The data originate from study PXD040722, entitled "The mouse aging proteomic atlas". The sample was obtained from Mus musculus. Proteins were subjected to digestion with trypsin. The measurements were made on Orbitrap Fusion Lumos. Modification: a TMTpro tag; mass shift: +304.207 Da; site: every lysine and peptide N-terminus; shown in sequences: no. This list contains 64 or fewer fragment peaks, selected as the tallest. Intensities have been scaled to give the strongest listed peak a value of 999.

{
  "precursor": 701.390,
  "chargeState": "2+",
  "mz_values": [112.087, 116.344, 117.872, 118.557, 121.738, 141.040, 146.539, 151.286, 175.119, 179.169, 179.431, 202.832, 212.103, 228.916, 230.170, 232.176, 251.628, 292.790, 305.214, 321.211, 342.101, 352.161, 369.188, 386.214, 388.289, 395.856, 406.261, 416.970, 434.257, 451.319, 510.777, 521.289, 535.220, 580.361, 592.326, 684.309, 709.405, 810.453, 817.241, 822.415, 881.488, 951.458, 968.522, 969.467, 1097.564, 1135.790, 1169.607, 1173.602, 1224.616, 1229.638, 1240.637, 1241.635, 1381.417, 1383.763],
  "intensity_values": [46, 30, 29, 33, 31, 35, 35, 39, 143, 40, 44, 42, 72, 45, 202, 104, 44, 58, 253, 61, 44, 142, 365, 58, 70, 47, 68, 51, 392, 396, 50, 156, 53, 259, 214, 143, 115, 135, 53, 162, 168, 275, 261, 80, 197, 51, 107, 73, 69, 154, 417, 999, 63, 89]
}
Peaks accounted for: 451.319: y1; 580.361: y2; 709.405: y3; 810.453: y4; 881.488: y5; 968.522: y6; 434.257: b1; 521.289: b2; 592.326: b3; 822.415: b5; 951.458: b6; 406.261: a1; 305.214: cleaved tag
Matches:
1) ESATEEK (0.99)
PTMs: only the fixed ones
Backbone bonds with an ion: 6 of 6
Protein match: Dynactin subunit 2 (Dctn2, Q99KJ8)
Species: Mus musculus
Neutral mass: 1400.765 Da